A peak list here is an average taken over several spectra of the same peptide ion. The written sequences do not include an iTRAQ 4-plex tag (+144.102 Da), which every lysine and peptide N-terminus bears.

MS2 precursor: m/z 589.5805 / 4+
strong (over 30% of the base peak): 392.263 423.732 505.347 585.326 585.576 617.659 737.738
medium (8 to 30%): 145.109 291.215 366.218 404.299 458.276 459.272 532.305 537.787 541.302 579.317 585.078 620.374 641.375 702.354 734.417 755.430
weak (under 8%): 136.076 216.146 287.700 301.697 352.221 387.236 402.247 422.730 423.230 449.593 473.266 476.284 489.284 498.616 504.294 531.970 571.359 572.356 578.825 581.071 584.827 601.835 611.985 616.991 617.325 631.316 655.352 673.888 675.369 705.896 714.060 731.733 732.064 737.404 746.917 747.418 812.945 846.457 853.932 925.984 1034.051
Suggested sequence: ANKEDVEKFQNDLTK
Confidence in the match: 0.99
Formula: C92[13C]12H171N25[15N]4O32
Explained intensity: 71%
Protein match: Phosphoglycerate kinase (PGK, P27362)
Protein positions: 141-155
Protein's organism: Plasmodium falciparum
Fragment annotation: intact tag (145.11); b1 (216.15); y1 (291.22); b3++ (301.70); b4++ (366.22); y2 (392.26); internal-KE (402.25); y6-NH3++ (423.23); b5++ (423.73); b8+++ (449.59); b6++ (473.27); b9+++ (498.62); y3 (505.35); b7++ (537.79); b10+++ (541.30); b11+++ (579.32); p-H2O++++ (585.08); p-H2O++++ isotope (585.33); p-H2O++++ 2nd isotope (585.58); b12+++ (617.66); y4 (620.37); internal-NKED (631.32); y8++ (641.38); b13+++ (655.35); b8++ (673.89); y9++ (705.90); y14+++ (714.06); y5 (734.42); y10-NH3++ (746.92); b9++ (747.42); y10++ (755.43); y11++ (812.95); b5 (846.46); b12++ (925.98)

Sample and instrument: Organism(s): Plasmodium falciparum. The data were collected using HCD fragmentation.